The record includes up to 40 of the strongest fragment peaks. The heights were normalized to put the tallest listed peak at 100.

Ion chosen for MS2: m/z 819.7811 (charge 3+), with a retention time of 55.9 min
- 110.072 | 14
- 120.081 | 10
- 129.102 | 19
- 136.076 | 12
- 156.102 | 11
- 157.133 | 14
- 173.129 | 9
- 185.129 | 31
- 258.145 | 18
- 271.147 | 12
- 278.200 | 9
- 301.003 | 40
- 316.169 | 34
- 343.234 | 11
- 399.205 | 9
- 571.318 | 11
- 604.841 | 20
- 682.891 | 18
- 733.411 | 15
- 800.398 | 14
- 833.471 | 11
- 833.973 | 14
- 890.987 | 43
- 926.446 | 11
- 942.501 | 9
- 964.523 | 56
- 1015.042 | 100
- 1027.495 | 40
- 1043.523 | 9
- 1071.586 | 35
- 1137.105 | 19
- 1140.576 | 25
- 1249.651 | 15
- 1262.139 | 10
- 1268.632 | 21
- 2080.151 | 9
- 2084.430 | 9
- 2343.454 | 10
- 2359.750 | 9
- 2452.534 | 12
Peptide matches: {"IAMLTFDK[+72.0211]TRPPVAAGATGLAQR": "40%"}
Measured neutral mass: 2456.321 Da
Ion assignments:
- 110.072 | 14 n/a
- 120.081 | 10 F immonium
- 129.102 | 19 n/a
- 136.076 | 12 n/a
- 156.102 | 11 n/a
- 157.133 | 14 a2
- 173.129 | 9 n/a
- 185.129 | 31 b2
- 258.145 | 18 n/a
- 271.147 | 12 n/a
- 278.200 | 9 n/a
- 301.003 | 40 n/a
- 316.169 | 34 b3
- 343.234 | 11 n/a
- 399.205 | 9 n/a
- 571.318 | 11 n/a
- 604.841 | 20 y13++
- 682.891 | 18 y14++
- 733.411 | 15 y15++
- 800.398 | 14 n/a
- 833.471 | 11 y16++
- 833.973 | 14 y16++ isotope
- 890.987 | 43 y17++
- 926.446 | 11 n/a
- 942.501 | 9 n/a
- 964.523 | 56 y18++
- 1015.042 | 100 y19++
- 1027.495 | 40 n/a
- 1043.523 | 9 n/a
- 1071.586 | 35 y20++
- 1137.105 | 19 y21++
- 1140.576 | 25 n/a
- 1249.651 | 15 b10
- 1262.139 | 10 n/a
- 1268.632 | 21 n/a
- 2080.151 | 9 n/a
- 2084.430 | 9 n/a
- 2343.454 | 10 n/a
- 2359.750 | 9 n/a
- 2452.534 | 12 n/a

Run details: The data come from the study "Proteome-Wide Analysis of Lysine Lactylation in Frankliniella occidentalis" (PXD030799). The sample was prepared from Frankliniella sp. BIOUG14947-G11. The sample: material: whole insect; extract: anti-lactyllysine immunoaffinity enrichment. enzyme=trypsin. MS/MS on Q Exactive HF, fragmentation by HCD.